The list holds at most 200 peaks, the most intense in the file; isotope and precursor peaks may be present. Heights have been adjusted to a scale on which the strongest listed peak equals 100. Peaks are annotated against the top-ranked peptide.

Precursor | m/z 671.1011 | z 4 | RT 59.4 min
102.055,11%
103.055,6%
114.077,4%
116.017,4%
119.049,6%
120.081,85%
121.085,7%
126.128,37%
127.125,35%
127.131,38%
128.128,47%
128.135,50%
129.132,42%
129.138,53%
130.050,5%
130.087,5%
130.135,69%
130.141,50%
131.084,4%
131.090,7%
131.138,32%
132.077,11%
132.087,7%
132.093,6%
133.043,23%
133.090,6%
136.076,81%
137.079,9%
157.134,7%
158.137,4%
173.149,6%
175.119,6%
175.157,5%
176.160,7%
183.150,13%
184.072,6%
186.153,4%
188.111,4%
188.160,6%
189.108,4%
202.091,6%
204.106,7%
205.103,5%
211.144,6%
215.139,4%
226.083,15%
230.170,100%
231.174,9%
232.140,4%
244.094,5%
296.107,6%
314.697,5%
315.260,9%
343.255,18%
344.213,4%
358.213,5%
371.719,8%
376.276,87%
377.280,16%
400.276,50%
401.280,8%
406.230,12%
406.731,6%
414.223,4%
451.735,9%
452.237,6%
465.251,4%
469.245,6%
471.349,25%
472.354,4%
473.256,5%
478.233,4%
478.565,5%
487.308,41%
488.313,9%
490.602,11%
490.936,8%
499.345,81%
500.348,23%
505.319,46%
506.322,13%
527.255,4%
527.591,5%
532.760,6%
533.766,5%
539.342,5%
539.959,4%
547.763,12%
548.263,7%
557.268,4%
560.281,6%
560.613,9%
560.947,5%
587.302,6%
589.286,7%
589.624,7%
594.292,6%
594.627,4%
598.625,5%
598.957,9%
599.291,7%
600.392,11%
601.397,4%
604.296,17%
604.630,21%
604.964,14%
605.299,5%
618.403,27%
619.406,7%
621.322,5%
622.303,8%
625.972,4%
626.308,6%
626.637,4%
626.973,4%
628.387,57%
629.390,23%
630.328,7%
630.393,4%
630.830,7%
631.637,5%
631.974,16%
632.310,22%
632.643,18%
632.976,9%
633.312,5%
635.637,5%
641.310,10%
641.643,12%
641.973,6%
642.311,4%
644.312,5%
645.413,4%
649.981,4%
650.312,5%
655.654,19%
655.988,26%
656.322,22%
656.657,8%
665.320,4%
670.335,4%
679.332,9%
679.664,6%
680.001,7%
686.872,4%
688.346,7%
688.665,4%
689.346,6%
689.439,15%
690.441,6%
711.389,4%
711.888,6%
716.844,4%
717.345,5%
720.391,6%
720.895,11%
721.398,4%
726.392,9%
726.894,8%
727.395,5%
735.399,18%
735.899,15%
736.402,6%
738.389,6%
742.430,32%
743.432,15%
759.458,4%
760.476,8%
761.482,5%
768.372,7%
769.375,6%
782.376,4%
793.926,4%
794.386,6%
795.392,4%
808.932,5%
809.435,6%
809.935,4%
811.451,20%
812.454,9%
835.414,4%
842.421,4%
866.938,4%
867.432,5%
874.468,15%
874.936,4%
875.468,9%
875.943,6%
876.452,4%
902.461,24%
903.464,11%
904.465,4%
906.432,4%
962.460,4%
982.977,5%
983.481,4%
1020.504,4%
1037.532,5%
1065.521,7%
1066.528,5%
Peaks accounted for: none made
Best candidate: unassigned
Observed mass: 2680.375 Da

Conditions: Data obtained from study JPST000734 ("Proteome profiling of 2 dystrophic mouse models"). The sample was sourced from Mus musculus. Sample details: strain: C57BL/6 background; material: tibialis anterior muscle; health: mixed: healthy and Duchenne muscular dystrophy models; time: 80 weeks of age; multiplexed genotypes: wild type, mdx, mdx52 (3 mice each); fraction: IEF fraction 54. Protease used: trypsin. Instrument: Q Exactive (fragmentation by HCD).